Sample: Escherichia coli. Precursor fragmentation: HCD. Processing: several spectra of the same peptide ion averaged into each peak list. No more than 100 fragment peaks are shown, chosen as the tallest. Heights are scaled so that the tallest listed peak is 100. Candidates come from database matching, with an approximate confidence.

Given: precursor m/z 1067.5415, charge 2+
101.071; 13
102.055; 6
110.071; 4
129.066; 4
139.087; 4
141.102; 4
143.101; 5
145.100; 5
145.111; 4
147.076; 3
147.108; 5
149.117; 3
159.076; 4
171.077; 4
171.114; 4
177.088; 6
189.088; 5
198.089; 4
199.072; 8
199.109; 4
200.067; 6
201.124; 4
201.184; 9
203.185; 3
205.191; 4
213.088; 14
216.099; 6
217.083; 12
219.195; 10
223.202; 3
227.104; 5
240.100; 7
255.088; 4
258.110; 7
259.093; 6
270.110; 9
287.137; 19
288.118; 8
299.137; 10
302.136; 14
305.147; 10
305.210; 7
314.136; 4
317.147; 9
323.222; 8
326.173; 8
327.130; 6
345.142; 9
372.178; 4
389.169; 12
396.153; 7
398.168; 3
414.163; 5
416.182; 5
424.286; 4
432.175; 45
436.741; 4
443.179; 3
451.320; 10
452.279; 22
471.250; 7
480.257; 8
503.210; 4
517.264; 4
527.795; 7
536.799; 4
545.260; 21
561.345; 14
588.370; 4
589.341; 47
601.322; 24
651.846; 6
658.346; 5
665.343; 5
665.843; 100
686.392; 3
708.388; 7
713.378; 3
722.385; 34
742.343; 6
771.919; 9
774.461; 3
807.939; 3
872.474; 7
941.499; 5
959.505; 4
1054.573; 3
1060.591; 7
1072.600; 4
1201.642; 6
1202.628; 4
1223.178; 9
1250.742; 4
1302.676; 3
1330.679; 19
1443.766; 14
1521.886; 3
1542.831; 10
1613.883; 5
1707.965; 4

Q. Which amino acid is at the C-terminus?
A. Alanine, i.e. A.

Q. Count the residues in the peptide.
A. Peptide length = 16 residues.

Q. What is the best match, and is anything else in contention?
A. (+304.21)-FHPWSIEEIVASEQSA
Certainty: almost certain, 99%
Could also be: none found

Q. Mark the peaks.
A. [(101.071, "immonium Q"), (102.055, "immonium E"), (110.071, "immonium H"), (159.076, "y2-H2O"), (171.114, "internal VA"), (177.088, "y2"), (189.088, "internal SE-CO"), (198.089, "internal QS-H2O"), (199.072, "internal SE-H2O"), (201.124, "internal SI"), (216.099, "internal QS"), (217.083, "internal SE"), (240.100, "internal EQ-H2O"), (258.110, "internal EQ"), (259.093, "internal EE"), (287.137, "y3-H2O"), (288.118, "y3-NH3"), (305.147, "y3"), (305.210, "tag ion"), (327.130, "internal SEQ-H2O"), (345.142, "internal SEQ"), (372.178, "internal IEE"), (416.182, "y4-H2O"), (424.286, "a1"), (432.175, "internal SEQS"), (452.279, "b1"), (471.250, "internal EEIV"), (503.210, "y5-H2O"), (561.345, "a2"), (589.341, "b2"), (665.843, "b8^2"), (686.392, "b3"), (713.378, "b9-H2O^2"), (722.385, "b9^2"), (742.343, "internal PWSIEE"), (771.919, "b10^2"), (872.474, "b4"), (941.499, "b5-H2O"), (959.505, "b5"), (1054.573, "b6-H2O"), (1072.600, "b6"), (1201.642, "b7"), (1202.628, "b7 iso1"), (1302.676, "a8"), (1330.679, "b8"), (1443.766, "b9"), (1542.831, "b10"), (1613.883, "b11")]